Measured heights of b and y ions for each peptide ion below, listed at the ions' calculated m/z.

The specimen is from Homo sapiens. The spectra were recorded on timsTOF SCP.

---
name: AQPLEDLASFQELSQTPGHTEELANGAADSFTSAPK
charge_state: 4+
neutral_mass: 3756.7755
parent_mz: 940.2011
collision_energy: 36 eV
mz: [402.2347,410.2398,503.2824,526.2563,539.2824,583.2778,618.7964,650.3508,654.3093,675.3384,737.3828,767.3934,838.4305,852.4098,923.4343,923.4469,925.4625,951.9451,1165.5483,1418.1752]
rel_int: [100,80,71,89,24,69,95,63,60,77,56,61,79,35,79,56,47,66,98,40]
ann: ["y4","b4","y5","y11++","b5","y12++","y13++","y6","b6","y14++","y7","b7","b8","y8","y18++","y9","b9","y19++","y12","b27++"]

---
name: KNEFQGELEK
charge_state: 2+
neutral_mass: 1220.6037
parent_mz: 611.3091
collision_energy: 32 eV
mz: [276.1554,372.1878,389.2395,575.3035,647.3148,703.3621,704.3362,833.3788,850.4305,946.4629,979.4731,1075.5055,1093.5160]
rel_int: [44,27,46,77,55,48,100,46,53,32,53,54,56]
ann: ["y2","b3","y3","y5","b5","y6","b6","b7","y7","b8","y8","b9","y9"]

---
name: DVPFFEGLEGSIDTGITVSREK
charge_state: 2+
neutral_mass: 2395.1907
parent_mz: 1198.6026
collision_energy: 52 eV
mz: [312.1554,432.2565,519.2885,618.3569,719.4046,735.3348]
rel_int: [71,100,9,48,70,62]
ann: ["b3","y3","y4","y5","y6","b6"]